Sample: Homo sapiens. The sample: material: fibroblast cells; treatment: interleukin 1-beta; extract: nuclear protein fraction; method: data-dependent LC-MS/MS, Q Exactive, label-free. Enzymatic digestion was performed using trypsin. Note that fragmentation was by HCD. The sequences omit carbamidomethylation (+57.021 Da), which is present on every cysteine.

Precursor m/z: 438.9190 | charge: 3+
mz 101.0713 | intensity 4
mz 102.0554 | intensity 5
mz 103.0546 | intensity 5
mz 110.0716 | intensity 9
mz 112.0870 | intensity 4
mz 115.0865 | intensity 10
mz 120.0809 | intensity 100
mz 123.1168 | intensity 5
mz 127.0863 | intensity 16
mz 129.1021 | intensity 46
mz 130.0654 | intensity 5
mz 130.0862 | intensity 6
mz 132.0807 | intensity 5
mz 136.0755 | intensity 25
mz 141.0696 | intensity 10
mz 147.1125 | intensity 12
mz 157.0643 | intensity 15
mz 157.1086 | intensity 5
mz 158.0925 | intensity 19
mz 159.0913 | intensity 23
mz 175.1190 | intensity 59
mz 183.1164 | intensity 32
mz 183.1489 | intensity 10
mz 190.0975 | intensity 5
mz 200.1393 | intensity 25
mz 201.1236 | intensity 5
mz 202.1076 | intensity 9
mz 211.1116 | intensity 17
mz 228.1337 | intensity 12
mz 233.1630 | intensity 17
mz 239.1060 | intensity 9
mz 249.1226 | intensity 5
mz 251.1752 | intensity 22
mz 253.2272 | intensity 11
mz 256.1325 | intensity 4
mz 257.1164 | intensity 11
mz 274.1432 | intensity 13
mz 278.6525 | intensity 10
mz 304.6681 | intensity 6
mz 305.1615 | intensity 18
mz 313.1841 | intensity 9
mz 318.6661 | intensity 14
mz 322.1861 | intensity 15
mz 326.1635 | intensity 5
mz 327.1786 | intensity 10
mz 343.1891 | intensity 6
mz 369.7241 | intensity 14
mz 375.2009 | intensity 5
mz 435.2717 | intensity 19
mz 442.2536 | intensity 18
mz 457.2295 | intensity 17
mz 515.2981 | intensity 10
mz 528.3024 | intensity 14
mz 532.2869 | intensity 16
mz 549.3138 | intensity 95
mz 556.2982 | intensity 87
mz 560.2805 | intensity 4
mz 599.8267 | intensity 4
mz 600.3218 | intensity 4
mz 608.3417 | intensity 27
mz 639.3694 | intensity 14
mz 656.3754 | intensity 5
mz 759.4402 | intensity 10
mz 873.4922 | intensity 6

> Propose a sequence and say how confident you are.
VWRNPLNLFR (very strong, 99%)

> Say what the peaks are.
175.1190 (y1) | 322.1861 (y2) | 435.2717 (y3) | 549.3138 (y4) | 759.4402 (y6) | 873.4922 (y7) | 515.2981 (y8 2+) | 608.3417 (y9 2+) | 442.2536 (b3) | 556.2982 (b4) | 278.6525 (b4 2+) | 327.1786 (b5 2+) | 157.1086 (y1-H2O) | 158.0925 (y1-NH3) | 305.1615 (y2-NH3) | 532.2869 (y4-NH3) | 599.8267 (y9-NH3 2+) | 318.6661 (b5-NH3 2+) | 528.3024 (a4) | 200.1393 (int(LN-CO)) | 228.1337 (int(LN)) | 343.1891 (int(WR)) | 375.2009 (int(NLF)) | 457.2295 (int(WRN)) | 112.0870 (Imm-R-NH3) | 120.0809 (Imm-F) | 159.0913 (Imm-W)

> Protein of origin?
Suppressor of tumorigenicity 7 protein (ST7, Q9NRC1), residues 135 to 144; the same sequence is also encoded elsewhere (other genes: 1).

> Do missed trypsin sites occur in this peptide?
The chain stayed uncut after R3, which makes 1.

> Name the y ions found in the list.
y1, y2, y3, y4, y6, y7, y8 and y9.

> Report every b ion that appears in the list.
b3, b4 and b5.